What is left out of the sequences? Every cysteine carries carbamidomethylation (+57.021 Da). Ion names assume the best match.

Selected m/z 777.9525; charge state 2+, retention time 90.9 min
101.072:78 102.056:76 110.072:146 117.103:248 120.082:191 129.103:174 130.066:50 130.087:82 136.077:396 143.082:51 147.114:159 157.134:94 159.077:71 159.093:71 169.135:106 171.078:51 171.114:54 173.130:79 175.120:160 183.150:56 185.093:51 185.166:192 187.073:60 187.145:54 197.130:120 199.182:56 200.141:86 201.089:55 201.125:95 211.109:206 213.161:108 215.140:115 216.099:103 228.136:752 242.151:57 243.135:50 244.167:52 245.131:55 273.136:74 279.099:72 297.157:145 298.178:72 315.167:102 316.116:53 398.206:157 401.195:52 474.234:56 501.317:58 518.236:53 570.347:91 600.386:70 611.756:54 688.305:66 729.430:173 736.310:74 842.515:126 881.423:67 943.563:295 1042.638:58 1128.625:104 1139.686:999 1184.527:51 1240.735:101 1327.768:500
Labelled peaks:
* 175.12 = y1 +R
* 501.32 = y4 +INV
* 600.39 = y5 +V
* 729.43 = y6 +Q[Deamidated]
* 842.52 = y7 +I
* 943.56 = y8 +T
* 1042.64 = y9 +V
* 1139.69 = y10 +P
* 570.35 = y10++
* 1240.74 = y11 +T
* 1327.77 = y12 +S
* 228.14 = b2 +VQ
* 315.17 = b3 +S
* 211.11 = b2-NH3
* 297.16 = b3-H2O
* 398.21 = b4-H2O
* 200.14 = a2
* 169.14 = internal-PV-CO
* 173.13 = internal-VT-CO
* 185.17 = internal-VI-CO
* 187.15 = internal-TI-CO
* 197.13 = internal-PV
* 201.13 = internal-VT
* 213.16 = internal-VI
* 215.14 = internal-TI
* 216.10 = internal-QS
* 243.14 = internal-IQ[Deamidated]
* 298.18 = internal-TPV
* 101.07 = Imm-Q
Putative peptide: VQSTPVTIQ[Deamidated]VINVR
Match confidence: 99%
Chemical formula: C68H119N19O22 | Share of listed intensity explained: 63% | Bonds covered: 10 of 13 | From protein: Desmoglein-3 (DSG3, P32926) | Neutral mass: 1553.890 Da

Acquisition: The biological source of the sample is Homo sapiens. The sample: material: saliva; clinical group: healthy; fraction: 5. The peptides result from digestion with trypsin. Fragmentation type: HCD.